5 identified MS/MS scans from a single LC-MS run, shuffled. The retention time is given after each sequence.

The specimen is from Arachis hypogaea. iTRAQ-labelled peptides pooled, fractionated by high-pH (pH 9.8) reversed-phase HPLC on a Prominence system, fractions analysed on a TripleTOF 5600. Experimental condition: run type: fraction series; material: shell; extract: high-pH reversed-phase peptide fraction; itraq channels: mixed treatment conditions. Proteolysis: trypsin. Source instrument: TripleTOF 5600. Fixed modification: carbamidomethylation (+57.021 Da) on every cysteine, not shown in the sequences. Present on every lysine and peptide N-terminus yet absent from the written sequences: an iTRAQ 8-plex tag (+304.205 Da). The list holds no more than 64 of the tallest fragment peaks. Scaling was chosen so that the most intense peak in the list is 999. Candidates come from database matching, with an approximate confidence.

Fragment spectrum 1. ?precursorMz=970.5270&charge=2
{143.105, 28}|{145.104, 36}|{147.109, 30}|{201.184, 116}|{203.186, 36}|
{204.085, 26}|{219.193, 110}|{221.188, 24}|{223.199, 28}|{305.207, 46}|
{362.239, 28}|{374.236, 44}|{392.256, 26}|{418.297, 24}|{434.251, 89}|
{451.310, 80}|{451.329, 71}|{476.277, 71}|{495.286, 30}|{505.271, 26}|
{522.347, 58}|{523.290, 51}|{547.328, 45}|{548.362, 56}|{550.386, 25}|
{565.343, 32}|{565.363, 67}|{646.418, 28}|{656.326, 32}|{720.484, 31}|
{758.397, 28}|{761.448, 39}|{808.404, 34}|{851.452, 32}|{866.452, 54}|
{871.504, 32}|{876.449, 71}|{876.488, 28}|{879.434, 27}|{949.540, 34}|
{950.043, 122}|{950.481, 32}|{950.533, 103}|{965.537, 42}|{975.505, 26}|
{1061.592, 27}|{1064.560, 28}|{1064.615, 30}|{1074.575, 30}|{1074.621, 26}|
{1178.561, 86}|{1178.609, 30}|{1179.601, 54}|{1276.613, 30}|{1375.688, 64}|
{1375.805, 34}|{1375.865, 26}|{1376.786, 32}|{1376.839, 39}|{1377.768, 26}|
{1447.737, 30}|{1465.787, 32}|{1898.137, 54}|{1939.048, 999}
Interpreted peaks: 451.31 y1; 565.36 y3; 866.45 y6; 965.54 y7; 1179.60 y9; 434.25 b1; 646.42 b3; 761.45 b4; 876.45 b5; 1375.69 b10; 1276.61 y10-H2O
Possible identities:
1. ELVDDVVEGN(deam)GGK 95%
RT (min): 22.1

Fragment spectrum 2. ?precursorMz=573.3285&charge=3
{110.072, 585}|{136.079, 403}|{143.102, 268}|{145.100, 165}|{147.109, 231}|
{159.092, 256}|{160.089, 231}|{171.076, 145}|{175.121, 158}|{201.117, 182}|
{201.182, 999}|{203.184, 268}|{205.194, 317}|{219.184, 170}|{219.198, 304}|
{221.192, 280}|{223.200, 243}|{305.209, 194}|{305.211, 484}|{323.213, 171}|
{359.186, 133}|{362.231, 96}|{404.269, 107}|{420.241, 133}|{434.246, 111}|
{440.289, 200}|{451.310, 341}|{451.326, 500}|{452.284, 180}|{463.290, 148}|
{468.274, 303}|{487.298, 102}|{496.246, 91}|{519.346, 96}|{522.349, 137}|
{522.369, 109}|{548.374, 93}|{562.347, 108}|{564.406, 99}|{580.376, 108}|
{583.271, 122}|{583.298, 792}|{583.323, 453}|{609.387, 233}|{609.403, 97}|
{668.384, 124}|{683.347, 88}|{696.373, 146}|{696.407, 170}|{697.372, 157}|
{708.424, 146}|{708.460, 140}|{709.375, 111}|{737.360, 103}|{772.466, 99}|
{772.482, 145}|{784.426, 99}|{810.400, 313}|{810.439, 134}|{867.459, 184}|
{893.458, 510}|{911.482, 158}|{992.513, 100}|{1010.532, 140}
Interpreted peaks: 451.33 y1; 522.35 y2; 609.39 y3; 708.46 y4; 404.27 y5^2+; 468.27 b1; 583.30 b2; 696.37 b3; 810.44 b4; 911.48 b5; 1010.53 b6; 893.46 b5-H2O; 440.29 a1; 668.38 a3; 136.08 imm Y; 305.21 tag ion
Possible identities:
1. YDLNTVVSAK 99%
RT (min): 17.8

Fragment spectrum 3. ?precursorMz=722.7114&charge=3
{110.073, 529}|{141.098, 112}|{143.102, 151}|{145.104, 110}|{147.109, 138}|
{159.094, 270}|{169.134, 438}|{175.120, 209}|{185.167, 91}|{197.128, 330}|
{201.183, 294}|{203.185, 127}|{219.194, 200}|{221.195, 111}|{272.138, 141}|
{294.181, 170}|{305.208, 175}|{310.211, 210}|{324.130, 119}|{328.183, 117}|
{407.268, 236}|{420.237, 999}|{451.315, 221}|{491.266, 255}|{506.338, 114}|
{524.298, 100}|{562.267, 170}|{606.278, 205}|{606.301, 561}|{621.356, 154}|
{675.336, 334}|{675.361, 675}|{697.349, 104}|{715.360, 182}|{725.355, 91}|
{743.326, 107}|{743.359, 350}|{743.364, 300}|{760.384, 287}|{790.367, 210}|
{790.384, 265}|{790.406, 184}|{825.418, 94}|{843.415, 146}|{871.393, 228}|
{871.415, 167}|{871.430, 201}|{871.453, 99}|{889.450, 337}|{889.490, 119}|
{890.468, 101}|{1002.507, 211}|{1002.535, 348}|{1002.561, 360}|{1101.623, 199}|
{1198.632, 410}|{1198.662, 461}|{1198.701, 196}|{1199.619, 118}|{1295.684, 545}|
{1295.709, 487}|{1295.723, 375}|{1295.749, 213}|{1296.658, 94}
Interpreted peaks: 175.12 y1; 562.27 y4; 675.36 y5; 790.38 y6; 889.45 y7; 1002.54 y8; 1101.62 y9; 1198.66 y10; 1295.71 y11; 420.24 b1; 606.30 b3; 743.36 b4; 871.42 b5; 272.14 y2-NH3; 871.45 y7-H2O; 725.36 b4-H2O; 169.13 internal-PV-CO; 197.13 internal-PV; 294.18 internal-PPV; 310.21 internal-PVL; 324.13 internal-AN(deam)H; 407.27 internal-PPVL; 621.36 internal-PPVLVD; 110.07 imm H; 159.09 imm W
Possible identities:
1. N(deam)AN(deam)HQPPVLVDLSWNR 99%
RT (min): 29.9

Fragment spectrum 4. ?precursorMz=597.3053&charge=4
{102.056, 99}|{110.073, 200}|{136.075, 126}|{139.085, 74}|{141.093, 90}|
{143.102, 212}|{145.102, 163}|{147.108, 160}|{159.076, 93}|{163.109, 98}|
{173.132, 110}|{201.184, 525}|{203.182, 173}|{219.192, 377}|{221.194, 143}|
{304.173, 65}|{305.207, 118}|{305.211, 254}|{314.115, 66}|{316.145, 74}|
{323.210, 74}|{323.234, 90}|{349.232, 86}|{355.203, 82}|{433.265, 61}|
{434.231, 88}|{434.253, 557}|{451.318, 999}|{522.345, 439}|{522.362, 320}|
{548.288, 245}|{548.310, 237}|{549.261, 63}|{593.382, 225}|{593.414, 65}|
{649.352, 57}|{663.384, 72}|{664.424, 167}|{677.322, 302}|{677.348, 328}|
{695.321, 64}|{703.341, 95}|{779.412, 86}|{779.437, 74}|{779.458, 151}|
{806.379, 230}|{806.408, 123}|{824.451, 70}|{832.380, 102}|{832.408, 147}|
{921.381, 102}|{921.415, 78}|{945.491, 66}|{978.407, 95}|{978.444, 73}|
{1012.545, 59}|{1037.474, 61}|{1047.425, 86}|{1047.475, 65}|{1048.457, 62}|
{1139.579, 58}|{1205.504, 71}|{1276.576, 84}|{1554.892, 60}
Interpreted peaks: 451.32 y1; 522.36 y2; 593.38 y3; 664.42 y4; 779.46 y5; 434.25 b1; 548.29 b2; 677.35 b3; 806.38 b4; 921.42 b5; 978.44 b6; 1048.46 b7-NH3; 1205.50 b9-H2O; 1276.58 b10-H2O; 649.35 a3; 102.06 imm E; 305.21 tag ion
Possible identities:
1. ENEEN(deam)GSASALTVDAAAK 98%
RT (min): 12.8

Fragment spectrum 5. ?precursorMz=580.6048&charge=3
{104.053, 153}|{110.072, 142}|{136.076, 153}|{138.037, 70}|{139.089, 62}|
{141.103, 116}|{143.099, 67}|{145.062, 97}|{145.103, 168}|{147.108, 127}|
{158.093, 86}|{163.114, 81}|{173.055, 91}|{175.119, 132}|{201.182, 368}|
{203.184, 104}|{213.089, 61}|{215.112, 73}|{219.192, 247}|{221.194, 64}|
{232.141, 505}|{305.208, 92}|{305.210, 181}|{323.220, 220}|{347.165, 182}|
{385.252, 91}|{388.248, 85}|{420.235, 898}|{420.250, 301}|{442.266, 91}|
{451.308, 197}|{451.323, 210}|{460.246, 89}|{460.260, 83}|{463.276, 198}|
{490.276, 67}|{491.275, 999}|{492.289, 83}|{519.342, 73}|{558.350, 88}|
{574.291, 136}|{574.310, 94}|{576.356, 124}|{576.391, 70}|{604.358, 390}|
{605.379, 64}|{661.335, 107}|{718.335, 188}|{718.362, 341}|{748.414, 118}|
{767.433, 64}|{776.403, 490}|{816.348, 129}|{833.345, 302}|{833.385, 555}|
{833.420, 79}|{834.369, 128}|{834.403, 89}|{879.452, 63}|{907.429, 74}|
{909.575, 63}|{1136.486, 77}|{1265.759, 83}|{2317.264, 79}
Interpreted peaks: 175.12 y1; 232.14 y2; 347.17 y3; 460.25 y4; 574.29 y5; 661.34 y6; 718.34 y7; 833.39 y8; 1136.49 y11; 420.24 b1; 491.28 b2; 604.36 b3; 776.40 b5; 907.43 b6; 158.09 y1-NH3; 215.11 y2-NH3; 816.35 y8-NH3; 463.28 a2; 576.36 a3; 748.41 a5; 879.45 a6; 145.06 internal-GS; 173.06 internal-DG; 104.05 imm M; 305.21 tag ion
Possible identities:
1. DAIDGMN(deam)GSNLDGR 99%
RT (min): 10.9